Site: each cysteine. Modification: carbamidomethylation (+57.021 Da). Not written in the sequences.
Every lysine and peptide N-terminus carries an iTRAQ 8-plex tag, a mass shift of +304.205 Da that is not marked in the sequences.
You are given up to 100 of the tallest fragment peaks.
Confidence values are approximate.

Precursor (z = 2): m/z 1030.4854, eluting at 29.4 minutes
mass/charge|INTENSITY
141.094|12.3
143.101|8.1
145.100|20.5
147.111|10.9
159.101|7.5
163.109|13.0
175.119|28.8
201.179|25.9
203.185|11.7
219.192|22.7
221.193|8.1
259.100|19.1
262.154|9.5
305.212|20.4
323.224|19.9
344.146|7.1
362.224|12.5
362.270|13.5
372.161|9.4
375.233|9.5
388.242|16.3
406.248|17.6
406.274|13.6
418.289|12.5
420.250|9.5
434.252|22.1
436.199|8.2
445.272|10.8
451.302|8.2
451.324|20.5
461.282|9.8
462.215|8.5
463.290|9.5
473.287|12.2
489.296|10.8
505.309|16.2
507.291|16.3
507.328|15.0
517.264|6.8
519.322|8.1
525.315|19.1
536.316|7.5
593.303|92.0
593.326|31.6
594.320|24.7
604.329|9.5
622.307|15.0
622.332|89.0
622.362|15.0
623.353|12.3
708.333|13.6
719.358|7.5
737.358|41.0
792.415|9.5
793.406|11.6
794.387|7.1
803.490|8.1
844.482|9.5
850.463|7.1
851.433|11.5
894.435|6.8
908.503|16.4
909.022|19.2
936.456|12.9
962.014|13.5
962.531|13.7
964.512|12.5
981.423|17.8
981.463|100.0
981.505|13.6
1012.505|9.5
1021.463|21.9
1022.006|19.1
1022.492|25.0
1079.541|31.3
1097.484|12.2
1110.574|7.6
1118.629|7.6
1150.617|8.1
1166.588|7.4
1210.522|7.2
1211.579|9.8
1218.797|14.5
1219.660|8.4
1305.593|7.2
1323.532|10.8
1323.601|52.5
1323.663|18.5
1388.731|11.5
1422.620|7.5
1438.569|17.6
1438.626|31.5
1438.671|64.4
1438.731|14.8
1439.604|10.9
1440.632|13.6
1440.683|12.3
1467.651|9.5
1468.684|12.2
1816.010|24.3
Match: TTN(+0.98)DINDSWDSMISR
Est. probability: 0.99
Modifications: deamidation on N3; Calculated monoisotopic mass: 2058.9471 Da; Error: +4.4 ppm; Share of listed intensity explained: 33%; Bond coverage: 9 of 14; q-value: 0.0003; Neutral mass: 2058.956 Da; Order not fixed by the main ion series: T1-N3, N6-D7, S8-W9, S11-M12
Peak assignments:
175.119  y1
262.154  y2
375.233  y3
593.303  y5
708.333  y6
981.463  y8
1210.522  y10
1323.601  y11
1438.626  y12
622.332  b3
737.358  b4
1467.651  b10
1305.593  y11-H2O
489.296  b2-H2O
604.329  b3-H2O
719.358  b4-H2O
1021.463  parent-H2O^2
344.146  int. N(+0.98)DI
305.212  intact tag

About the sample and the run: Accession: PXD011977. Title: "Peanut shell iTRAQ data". The analysed material came from Arachis hypogaea. Experimental condition: run type: fraction series; material: shell; extract: high-pH reversed-phase peptide fraction; itraq channels: mixed treatment conditions. Digest: trypsin. For these measurements the instrument was TripleTOF 5600.